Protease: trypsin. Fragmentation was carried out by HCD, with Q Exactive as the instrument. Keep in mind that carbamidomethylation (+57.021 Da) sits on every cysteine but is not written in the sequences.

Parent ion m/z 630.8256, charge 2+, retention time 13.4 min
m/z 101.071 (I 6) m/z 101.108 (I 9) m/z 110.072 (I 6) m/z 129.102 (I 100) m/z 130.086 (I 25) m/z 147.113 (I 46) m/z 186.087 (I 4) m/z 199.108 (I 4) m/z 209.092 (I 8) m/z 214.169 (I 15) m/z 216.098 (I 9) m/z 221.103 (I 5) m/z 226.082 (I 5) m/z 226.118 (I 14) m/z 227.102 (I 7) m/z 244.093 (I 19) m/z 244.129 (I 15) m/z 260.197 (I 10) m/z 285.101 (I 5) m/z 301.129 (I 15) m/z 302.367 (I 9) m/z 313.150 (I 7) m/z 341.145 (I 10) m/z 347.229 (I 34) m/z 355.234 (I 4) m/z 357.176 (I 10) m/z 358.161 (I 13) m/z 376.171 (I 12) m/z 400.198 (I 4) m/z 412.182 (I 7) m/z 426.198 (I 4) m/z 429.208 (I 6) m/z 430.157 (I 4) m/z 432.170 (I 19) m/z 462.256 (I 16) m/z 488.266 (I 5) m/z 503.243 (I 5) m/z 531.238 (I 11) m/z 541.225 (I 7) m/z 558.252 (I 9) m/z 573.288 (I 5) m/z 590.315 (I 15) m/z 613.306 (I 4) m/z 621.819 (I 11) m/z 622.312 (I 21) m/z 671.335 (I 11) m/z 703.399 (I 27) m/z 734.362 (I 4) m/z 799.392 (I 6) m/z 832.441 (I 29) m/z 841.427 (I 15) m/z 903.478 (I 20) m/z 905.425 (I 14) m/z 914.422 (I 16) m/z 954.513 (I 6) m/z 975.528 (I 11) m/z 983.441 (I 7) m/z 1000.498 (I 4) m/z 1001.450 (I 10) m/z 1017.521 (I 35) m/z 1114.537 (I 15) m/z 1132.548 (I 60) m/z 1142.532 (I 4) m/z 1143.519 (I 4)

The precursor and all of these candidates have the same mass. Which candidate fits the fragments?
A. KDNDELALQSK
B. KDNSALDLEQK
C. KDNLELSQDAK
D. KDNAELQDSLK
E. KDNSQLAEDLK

Option D: KDNAELQDSLK. b and y ions that find a matching peak: 7 for A, 6 for B, 6 for C, 19 for D and 8 for E.

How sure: 99%
Explained peaks: 129.10 (y1-H2O) | 1132.55 (y10) | 147.11 (y1) | 1017.52 (y9) | 347.23 (y3) | 832.44 (y7) | 703.40 (y6) | 130.09 (y1-NH3) | 622.31 (parent-NH3^2) | 903.48 (y8) | 244.09 (internal QD) | 914.42 (b8) | 462.26 (y4) | 244.13 (b2) | 1114.54 (b10) | 590.32 (y5) | 226.12 (b2-H2O) | 671.34 (b6) | 621.82 (parent-H2O^2) | 1001.45 (b9) | 341.15 (b3-NH3) | 357.18 (internal LQD) | 260.20 (y2) | 558.25 (b5) | 101.11 (a1) | 216.10 (internal QD-CO) | 983.44 (b9-H2O) | 541.23 (b5-NH3) | 227.10 (b2-NH3) | 412.18 (b4-NH3) | 101.07 (imm(Q)) | 799.39 (b7) | 429.21 (b4) | 573.29 (y5-NH3) | 400.20 (b7^2) | 430.16 (internal DNAE) | 186.09 (internal NA) | 1000.50 (y9-NH3)